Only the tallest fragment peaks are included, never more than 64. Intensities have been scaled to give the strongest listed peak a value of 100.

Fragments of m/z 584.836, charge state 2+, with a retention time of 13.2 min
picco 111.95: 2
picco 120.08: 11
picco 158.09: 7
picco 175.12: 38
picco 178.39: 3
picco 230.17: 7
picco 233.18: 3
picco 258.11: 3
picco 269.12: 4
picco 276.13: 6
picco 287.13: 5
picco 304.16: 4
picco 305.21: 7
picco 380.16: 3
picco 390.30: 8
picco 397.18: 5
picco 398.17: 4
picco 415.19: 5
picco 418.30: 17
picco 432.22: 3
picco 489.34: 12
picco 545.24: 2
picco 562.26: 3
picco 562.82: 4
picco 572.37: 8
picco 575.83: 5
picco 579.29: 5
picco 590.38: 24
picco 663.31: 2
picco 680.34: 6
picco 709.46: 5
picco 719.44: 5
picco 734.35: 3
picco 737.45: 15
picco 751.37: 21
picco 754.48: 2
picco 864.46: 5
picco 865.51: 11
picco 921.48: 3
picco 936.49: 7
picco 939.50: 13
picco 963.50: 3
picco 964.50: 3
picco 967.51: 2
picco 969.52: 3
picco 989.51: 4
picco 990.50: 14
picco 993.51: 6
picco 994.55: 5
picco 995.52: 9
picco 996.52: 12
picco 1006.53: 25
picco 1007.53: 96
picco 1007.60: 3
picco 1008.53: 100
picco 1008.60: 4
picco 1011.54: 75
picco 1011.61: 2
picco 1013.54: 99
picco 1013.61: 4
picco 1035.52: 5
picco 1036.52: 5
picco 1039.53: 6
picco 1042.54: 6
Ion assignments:
- 175.12: y1+
- 590.38: b3+
- 751.37: y6+
- 418.30: b1+
- 737.45: b4+
- 489.34: b2+
- 120.08: F immonium
- 865.51: b5+
- 390.30: a1+
- 572.37: b3-H2O+
- 305.21: intact tag
- 158.09: y1-NH3+
- 680.34: y5+
- 719.44: b4-H2O+
- 415.19: y3-NH3+
- 287.13: y2-NH3+
- 575.83: parent-H2O++
- 579.29: y4+
- 709.46: a4+
- 994.55: b6+
- 304.16: y2+
- 562.26: y4-NH3+
- 432.22: y3+
- 734.35: y6-NH3+
- 663.31: y5-NH3+
Peptide: [TMTpro]-IATFQER - 99%
Mods: a TMTpro tag on the N-terminus; Calculated monoisotopic mass: 1167.6573 Da; Intensity explained: 30%; Backbone bonds with an ion: 6 of 6; Protein match: Glyceraldehyde-3-phosphate dehydrogenase 2 (TDH2, P00358); Measured neutral mass: 1167.657 Da; Order taken from the database: none

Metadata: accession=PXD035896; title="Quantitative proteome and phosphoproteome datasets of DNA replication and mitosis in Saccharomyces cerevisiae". This one is from Saccharomyces cerevisiae. Sample details: strain: W303; material: cells; genotype: wild type; medium: YEPD (yeast extract, peptone, glucose); method: TMT isobaric labelling. Digestion of the proteins employed trypsin. Acquired with HCD fragmentation.